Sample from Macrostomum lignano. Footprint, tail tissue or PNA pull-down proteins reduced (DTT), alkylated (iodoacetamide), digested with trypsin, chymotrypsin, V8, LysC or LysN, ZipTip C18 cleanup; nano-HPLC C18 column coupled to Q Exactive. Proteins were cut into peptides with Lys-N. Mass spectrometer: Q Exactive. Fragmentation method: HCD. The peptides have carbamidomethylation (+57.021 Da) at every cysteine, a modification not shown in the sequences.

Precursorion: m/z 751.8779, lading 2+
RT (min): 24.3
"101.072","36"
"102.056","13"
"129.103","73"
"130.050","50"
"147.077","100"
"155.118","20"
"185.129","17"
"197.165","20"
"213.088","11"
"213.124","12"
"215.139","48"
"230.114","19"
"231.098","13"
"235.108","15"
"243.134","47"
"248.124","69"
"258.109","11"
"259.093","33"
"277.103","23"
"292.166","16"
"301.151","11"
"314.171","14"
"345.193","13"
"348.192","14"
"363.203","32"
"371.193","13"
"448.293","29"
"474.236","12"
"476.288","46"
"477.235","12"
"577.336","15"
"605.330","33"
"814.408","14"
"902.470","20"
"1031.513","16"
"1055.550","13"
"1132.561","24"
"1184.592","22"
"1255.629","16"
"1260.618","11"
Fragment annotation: y1+ (147.077) | y2+ (248.124) | y8+ (902.470) | y9+ (1031.513) | y10+ (1132.561) | y11+ (1260.618) | b2+ (243.134) | b3+ (371.193) | b7+ (814.408) | b9+ (1055.550) | b10+ (1184.592) | b11+ (1255.629) | y1-NH3+ (130.050) | y2-H2O+ (230.114) | y2-NH3+ (231.098) | y3-H2O+ (301.151) | a2+ (215.139) | EQ internal (258.109) | Imm-Q (101.072) | Imm-E (102.056)
Potential peptides:
#1 LEQTEGRLQEATQ [firm, 99%]
Mods: none
Elemental formula: C61H103N19O25
Calculated mass: 1501.7372 Da
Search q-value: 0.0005
Measured neutral mass: 1501.741 Da
Cleavage: one end was not made by the enzyme
Order not shown by the fragments: L1-E2, G6-R7, L8-Q9